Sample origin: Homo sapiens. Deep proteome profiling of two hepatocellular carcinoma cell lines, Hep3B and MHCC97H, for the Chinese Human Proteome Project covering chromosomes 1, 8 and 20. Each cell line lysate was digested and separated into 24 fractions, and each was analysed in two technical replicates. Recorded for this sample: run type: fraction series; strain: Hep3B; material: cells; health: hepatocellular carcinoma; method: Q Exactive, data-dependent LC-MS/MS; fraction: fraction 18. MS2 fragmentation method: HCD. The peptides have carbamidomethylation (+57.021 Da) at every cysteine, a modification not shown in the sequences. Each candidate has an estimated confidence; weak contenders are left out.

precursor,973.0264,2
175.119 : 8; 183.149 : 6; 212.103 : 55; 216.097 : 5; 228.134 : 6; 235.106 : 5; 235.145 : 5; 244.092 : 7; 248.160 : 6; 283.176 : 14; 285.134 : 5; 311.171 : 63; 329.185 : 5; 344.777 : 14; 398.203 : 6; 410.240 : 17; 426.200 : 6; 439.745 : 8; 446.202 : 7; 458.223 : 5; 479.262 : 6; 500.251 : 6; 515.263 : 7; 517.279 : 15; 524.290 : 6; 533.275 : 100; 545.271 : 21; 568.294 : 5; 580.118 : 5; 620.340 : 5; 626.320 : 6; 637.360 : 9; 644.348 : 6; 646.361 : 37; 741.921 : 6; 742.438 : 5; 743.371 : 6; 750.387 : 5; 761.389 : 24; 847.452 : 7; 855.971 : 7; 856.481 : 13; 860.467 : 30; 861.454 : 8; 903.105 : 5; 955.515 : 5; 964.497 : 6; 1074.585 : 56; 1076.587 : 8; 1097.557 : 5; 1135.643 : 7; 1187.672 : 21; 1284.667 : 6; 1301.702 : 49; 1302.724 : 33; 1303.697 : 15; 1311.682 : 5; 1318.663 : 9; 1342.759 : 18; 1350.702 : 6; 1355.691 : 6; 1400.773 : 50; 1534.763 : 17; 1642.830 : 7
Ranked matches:
#1 FSPNVVNLTLVDLPGMTK	0.99
Modified residues: none; Formula: C88H145N21O26S; Monoisotopic mass: 1944.0390 Da; Mass error: -0.4 ppm; Matched intensity: 68%; Backbone bonds with an ion: 11 of 17; Source protein: Dynamin-1-like protein (DNM1L, O00429); Taxon: Homo sapiens; Precursor neutral mass: 1944.038 Da
Labelled peaks: 212.103 = PN internal | 228.134 = NL internal | 235.106 = b(2) | 248.160 = y(2) | 311.171 = PNV internal | 329.185 = NLT internal | 398.203 = SPNV internal | 410.240 = PNVV internal | 446.202 = b(4) | 515.263 = y(5)-H2O | 517.279 = a(5) | 533.275 = y(5) | 545.271 = b(5) | 626.320 = b(6)-H2O | 644.348 = b(6) | 646.361 = y(6) | 741.921 = y(14)-NH3^2 | 743.371 = y(7)-H2O | 761.389 = y(7) | 847.452 = y(16)-NH3^2 | 855.971 = y(16)^2 | 860.467 = y(8) | 955.515 = y(9)-H2O | 964.497 = precursor-NH3^2 | 1074.585 = y(10) | 1187.672 = y(11) | 1284.667 = y(12)-NH3 | 1301.702 = y(12) | 1400.773 = y(13)